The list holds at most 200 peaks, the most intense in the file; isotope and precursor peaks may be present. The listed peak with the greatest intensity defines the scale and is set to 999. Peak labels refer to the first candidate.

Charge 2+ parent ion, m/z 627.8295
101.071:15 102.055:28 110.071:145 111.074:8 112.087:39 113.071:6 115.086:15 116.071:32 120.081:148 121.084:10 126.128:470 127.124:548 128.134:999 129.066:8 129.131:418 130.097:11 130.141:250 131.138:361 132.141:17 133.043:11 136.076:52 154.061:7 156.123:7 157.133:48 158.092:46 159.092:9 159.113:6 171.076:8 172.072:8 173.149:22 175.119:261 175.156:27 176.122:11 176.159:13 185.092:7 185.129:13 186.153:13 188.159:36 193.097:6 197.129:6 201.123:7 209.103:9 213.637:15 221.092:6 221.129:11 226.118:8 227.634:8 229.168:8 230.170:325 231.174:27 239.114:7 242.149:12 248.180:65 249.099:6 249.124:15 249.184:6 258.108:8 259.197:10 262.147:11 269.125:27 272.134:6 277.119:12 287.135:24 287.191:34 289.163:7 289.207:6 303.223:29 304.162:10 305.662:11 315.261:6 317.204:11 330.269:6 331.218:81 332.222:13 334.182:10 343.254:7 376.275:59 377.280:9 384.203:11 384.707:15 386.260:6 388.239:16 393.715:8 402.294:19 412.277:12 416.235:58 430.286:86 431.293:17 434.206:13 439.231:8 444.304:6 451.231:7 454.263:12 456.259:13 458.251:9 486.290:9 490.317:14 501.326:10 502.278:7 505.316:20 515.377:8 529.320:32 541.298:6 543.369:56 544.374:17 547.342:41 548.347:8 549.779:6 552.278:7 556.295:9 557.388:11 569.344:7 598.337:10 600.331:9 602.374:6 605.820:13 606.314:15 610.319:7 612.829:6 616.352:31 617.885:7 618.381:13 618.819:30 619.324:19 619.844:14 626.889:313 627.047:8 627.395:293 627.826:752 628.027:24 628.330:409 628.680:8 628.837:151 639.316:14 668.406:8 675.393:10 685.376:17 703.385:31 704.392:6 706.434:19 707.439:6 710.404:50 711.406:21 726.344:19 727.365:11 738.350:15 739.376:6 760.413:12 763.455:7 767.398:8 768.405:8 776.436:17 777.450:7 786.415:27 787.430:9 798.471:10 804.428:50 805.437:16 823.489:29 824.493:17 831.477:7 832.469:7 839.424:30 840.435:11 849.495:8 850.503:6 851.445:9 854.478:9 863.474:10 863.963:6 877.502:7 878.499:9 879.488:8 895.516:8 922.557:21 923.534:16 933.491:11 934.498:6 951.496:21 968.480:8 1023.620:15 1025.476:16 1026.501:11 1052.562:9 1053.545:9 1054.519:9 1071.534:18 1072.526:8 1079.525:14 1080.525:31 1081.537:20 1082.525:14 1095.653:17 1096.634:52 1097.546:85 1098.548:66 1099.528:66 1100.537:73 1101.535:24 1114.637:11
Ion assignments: y1+ +R = 175.12 | y2+ +E = 304.16 | y3+ +F = 451.23 | y4+ +T = 552.28 | y5+ +S = 639.32 | y6+ +S = 726.34 | y7+ +I = 839.42 | y8+ +E = 968.48 | b1+ +[+229.1629]-G = 287.19 | b2+ +E = 416.24 | b3+ +I = 529.32 | b4+ +S = 616.35 | b5+ +S = 703.39 | b6+ +T = 804.43 | b7+ +F = 951.50 | b8+ +E = 1080.53 | y1-NH3+ = 158.09 | y2-NH3+ = 287.14 | y3-NH3+ = 434.21 | b4-H2O+ = 598.34 | b5-H2O+ = 685.38 | b6-H2O+ = 786.42 | b7-H2O+ = 933.49 | a1+ = 259.20 | a2+ = 388.24 | a3+ = 501.33 | a5+ = 675.39 | a6+ = 776.44 | prec-H2O++ = 618.82 | immonium E = 102.06 | immonium R-NH3 = 112.09 | immonium F = 120.08 | cleaved tag = 230.17 | reporter = 126.13 | reporter = 127.12 | reporter = 128.13 | reporter = 129.13 | reporter = 130.14 | reporter = 131.14 | immonium F M+1 = 121.08 | reporter M+1 = 132.14 | y1+ M+1 = 176.12 | cleaved tag M+1 = 231.17 | prec-H2O++ M+1 = 619.32 | b5+ M+1 = 704.39 | b6+ M+1 = 805.44 | y7+ M+1 = 840.44 | b7-H2O+ M+1 = 934.50 | b8+ M+1 = 1081.54
Suggested sequence: [+229.1629]-GEISSTFER
Match probability: 0.99
Mods: a TMT 6/10/11-plex tag on the N-terminus
Calculated monoisotopic mass: 1253.6455 Da
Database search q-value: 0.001
Organism: Canis lupus

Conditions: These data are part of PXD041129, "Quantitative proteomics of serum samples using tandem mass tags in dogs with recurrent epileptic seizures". Sample species: Canis lupus. Conditions of this sample: material: serum. Enzyme: trypsin. Spectra from Q Exactive.